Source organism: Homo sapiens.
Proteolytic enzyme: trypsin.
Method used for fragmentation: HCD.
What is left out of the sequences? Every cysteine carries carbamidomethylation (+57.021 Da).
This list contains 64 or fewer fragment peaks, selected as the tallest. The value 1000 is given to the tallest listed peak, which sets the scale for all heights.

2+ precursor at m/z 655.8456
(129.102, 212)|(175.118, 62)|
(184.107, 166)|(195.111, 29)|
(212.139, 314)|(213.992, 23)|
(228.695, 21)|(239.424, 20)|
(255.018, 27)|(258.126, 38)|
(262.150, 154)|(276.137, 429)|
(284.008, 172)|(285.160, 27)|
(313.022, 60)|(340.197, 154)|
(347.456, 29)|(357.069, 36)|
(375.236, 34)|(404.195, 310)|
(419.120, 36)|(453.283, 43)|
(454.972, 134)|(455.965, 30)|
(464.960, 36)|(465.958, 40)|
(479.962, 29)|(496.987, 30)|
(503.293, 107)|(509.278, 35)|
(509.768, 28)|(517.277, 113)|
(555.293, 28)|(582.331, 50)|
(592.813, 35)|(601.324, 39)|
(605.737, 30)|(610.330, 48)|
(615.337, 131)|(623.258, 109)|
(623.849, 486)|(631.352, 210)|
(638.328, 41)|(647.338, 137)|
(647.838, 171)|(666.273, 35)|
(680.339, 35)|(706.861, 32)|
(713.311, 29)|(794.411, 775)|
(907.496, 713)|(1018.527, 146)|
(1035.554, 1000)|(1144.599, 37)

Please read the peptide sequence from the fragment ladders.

In neutral form, the 2+ precursor at m/z 655.8456 has a mass of 1309.677 Da.

Starting from water plus a proton (19.018), the y series reads from the C-terminus:
y1 175.118: +156.100 = R
y2 262.150: +87.032 = S
y3 375.236: +113.086 = L/I
y4 503.293: +128.057 = Q
y5 631.352: +128.059 = Q
y6 794.411: +163.059 = Y
y7 907.496: +113.085 = L/I
y8 1035.554: +128.058 = Q
Subtracting the last y ion from MH+: 275.13 = a gap, perhaps F + Q, or K + M(+15.99)

The b series is read from the N-terminus and starts from a proton (1.007):
b2 276.137: +275.130 = a gap, perhaps F + Q, or K + M(+15.99)
b3 404.195: +128.058 = Q
b4 517.277: +113.082 = L/I
b5 680.339: +163.062 = Y

So far the sequence reads [275.130 Da]QLYQQLSR, with masses in place of the unread parts. Read L as L or I.

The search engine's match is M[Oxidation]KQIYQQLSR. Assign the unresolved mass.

The gap of 275.130 is M[Oxidation]K, calculated 275.130.
Its calculated mass is 1309.681 Da, and the precursor gives 1309.677.

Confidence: almost certain
Peak annotations: 175.118 y1, 212.139 b2-CH4SO, 258.126 b2-H2O, 262.150 y2, 276.137 b2, 340.197 b3-CH4SO, 375.236 y3, 404.195 b3, 453.283 b4-CH4SO, 503.293 y4, 509.278 y8-H2O++, 509.768 y8-NH3++, 517.277 b4, 582.331 y9++, 623.849 prec-CH4SO++, 631.352 y5, 647.338 prec-NH3++, 647.838 prec-NH3++ isotope, 680.339 b5, 794.411 y6, 907.496 y7, 1018.527 y8-NH3, 1035.554 y8